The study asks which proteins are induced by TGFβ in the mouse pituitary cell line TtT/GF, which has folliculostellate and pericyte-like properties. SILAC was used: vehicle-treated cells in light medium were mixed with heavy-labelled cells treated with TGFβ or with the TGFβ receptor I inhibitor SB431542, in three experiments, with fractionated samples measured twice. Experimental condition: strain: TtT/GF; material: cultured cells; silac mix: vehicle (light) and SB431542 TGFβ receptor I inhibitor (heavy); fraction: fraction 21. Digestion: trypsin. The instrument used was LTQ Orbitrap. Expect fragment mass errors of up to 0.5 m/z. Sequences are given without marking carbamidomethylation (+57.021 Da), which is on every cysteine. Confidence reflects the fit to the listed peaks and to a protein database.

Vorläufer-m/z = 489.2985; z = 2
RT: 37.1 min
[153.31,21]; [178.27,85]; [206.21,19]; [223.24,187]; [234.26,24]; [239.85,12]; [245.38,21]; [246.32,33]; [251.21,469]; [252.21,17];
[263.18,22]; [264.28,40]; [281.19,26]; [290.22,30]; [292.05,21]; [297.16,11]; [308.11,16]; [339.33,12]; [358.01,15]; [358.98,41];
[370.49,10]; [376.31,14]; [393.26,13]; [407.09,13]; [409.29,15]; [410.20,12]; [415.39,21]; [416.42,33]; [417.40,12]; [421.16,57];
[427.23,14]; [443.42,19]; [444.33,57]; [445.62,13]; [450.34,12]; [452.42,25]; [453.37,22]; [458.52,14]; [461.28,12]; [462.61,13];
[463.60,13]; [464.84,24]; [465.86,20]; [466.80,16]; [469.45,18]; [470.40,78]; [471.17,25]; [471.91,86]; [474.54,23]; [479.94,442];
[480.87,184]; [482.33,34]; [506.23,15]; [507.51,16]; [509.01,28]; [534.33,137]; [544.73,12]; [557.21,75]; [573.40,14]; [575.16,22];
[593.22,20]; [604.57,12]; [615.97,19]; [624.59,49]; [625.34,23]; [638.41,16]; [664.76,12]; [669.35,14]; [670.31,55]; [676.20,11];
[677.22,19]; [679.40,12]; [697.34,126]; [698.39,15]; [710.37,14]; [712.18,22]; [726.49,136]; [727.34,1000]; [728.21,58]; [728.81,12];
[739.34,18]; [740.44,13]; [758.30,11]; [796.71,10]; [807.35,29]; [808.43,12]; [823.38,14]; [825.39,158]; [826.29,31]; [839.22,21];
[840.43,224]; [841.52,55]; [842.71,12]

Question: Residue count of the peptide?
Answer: Residue count: 8.

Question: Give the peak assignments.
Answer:
* 727.34 = y6
* 251.21 = b2
* 479.94 = precursor-H2O²⁺
* 840.43 = y7
* 825.39 = b7
* 534.33 = b5
* 697.34 = b6
* 557.21 = y4
* 728.21 = y6+i
* 421.16 = b4
* 841.52 = y7+i
* 670.31 = y5
* 826.29 = b7+i
* 290.22 = b3-H2O
* 807.35 = b7-H2O
* 281.19 = y2
* 263.18 = y2-H2O
* 698.39 = b6+i

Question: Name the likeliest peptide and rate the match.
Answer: HLGLLYQK(+6) (prob. 99%)

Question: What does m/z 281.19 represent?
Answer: That's y2 at m/z 281.19, in other words the last 2 residues (QK), charge 1+.